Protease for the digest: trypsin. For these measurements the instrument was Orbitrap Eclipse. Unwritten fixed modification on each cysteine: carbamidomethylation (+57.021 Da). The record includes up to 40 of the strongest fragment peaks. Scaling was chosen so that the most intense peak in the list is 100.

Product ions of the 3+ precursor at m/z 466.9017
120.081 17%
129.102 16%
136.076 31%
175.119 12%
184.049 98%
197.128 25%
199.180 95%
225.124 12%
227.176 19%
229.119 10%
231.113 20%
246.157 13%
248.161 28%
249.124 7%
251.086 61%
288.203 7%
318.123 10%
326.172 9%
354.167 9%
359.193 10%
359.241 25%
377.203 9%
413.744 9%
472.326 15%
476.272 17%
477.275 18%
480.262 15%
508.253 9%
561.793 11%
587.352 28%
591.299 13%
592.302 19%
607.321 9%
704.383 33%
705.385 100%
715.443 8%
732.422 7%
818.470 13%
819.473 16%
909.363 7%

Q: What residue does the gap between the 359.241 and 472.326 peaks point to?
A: The separation is 113.085, consistent with leucine or isoleucine (L/I) at residue mass 113.084.

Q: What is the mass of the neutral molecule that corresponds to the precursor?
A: 1397.683 Da [(m/z − 1.00728) × 3].

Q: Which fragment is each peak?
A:
175.12 → y_1
288.20 → y_2
359.24 → y_3
472.33 → y_4
587.35 → y_5
715.44 → y_6
480.26 → y_8^2+
561.79 → y_9^2+
413.74 → y_7-18^2+
909.36 → b_7-18
249.12 → a_2
120.08 → imm(F)
136.08 → imm(Y)

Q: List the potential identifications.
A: EFYDEKDIALR
Match probability: 99%
Likely co-fragmented peptide: LILDVETK [z=2] - b_2 227.18, y_2 248.16, y_3 377.20, y_4 476.27, y_5 591.30, y_6 704.38